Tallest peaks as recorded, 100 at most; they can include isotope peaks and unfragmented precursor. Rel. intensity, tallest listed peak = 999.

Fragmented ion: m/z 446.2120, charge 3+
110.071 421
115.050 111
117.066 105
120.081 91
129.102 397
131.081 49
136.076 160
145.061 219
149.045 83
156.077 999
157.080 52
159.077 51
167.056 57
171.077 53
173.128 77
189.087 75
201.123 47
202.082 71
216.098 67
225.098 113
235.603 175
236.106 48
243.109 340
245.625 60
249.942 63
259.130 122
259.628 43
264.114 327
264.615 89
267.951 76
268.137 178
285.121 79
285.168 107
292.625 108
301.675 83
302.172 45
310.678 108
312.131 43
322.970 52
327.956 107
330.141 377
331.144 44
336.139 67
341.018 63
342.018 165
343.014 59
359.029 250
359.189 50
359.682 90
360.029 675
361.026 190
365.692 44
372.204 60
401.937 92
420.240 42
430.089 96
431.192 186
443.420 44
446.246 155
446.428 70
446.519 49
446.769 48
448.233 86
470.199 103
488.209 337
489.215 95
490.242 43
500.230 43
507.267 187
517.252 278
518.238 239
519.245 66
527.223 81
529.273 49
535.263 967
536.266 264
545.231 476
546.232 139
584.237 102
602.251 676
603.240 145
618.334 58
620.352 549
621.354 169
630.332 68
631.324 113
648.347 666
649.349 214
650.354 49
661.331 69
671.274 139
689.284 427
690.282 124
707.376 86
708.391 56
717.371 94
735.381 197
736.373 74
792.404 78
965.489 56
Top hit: QRYSLSGGGTSSH (confident, 99%)
Modifications: none
Monoisotopic mass: 1335.6167 Da
Precursor mass error: -1.9 ppm
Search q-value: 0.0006
Organism: Homo sapiens
Measured neutral mass: 1335.614 Da
Stretches of unproven order: Q1-R2
Peak identities:
156.077  y_1+
243.109  y_2+
330.141  y_3+
431.192  y_4+
216.098  y_4++
488.209  y_5+
545.231  y_6+
602.251  y_7+
689.284  y_8+
285.168  b_2+
448.233  b_3+
535.263  b_4+
268.137  b_4++
648.347  b_5+
735.381  b_6+
792.404  b_7+
225.098  y_2-H2O+
312.131  y_3-H2O+
470.199  y_5-H2O+
235.603  y_5-H2O++
527.223  y_6-H2O+
264.114  y_6-H2O++
584.237  y_7-H2O+
292.625  y_7-H2O++
671.274  y_8-H2O+
336.139  y_8-H2O++
517.252  b_4-H2O+
518.238  b_4-NH3+
259.130  b_4-H2O++
630.332  b_5-H2O+
631.324  b_5-NH3+
717.371  b_6-H2O+
359.189  b_6-H2O++
359.682  b_6-NH3++
420.240  a_3+
507.267  a_4+
620.352  a_5+
115.050  int(GG)
117.066  int(SG-CO)
131.081  int(GT-CO)
145.061  int(SG)
159.077  int(GT)
171.077  int(TS-H2O)
173.128  int(SL-CO)
189.087  int(TS)
201.123  int(SL)
202.082  int(SGG)
110.071  immonium H
136.076  immonium Y
157.080  y_1+ 13C
236.106  y_5-H2O++ 13C
259.628  b_4-H2O++ 13C
264.615  y_6-H2O++ 13C
331.144  y_3+ 13C
489.215  y_5+ 13C
519.245  b_4-NH3+ 13C
536.266  b_4+ 13C
546.232  y_6+ 13C
621.354  a_5+ 13C
649.349  b_5+ 13C
650.354  b_5+ 13C2
690.282  y_8+ 13C

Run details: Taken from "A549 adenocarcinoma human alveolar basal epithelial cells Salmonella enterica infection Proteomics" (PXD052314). Species in the dataset: Escherichia coli and Homo sapiens. Experimental condition: strain: A549; material: cells. Undigested sample; no protease applied. Acquired on Orbitrap Exploris 480 with HCD.